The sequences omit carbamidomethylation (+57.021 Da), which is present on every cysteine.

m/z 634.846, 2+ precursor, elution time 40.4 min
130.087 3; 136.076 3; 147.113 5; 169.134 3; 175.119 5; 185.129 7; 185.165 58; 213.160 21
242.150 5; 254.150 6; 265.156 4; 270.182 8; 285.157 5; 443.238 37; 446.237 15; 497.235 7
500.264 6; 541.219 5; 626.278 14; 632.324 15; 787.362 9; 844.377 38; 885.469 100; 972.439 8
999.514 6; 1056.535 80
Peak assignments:
* 885.47 = y7
* 1056.54 = y9
* 185.17 = a2
* 443.24 = y7++
* 213.16 = b2
* 632.32 = y5
* 626.28 = int. PK(fo)NEE
* 270.18 = b3
* 497.24 = int. PK(fo)NE
* 999.51 = y8
* 500.26 = y8++
* 254.15 = int. PK(fo)
* 147.11 = y1
* 285.16 = int. LGN
* 130.09 = y1-NH3
Hits:
#1 VLGNPK(fo)NEELK, 0.90
Modifications: formylation on K6 | Elemental formula: C55H93N15O19 | Explained intensity: 79% | Bonds covered: 5 of 10 | Observed mass: 1267.677 Da | Residues whose order the peaks leave open: V1-L2, P5-K6, N7-L10

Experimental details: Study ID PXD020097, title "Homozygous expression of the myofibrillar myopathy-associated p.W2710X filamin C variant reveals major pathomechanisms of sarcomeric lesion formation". The sample was prepared from Mus musculus. Experimental condition: material: soleus muscle fiber sarcoplasm, laser-microdissected; extract: tryptic digest. Digestion protease: trypsin. Recorded on Q Exactive.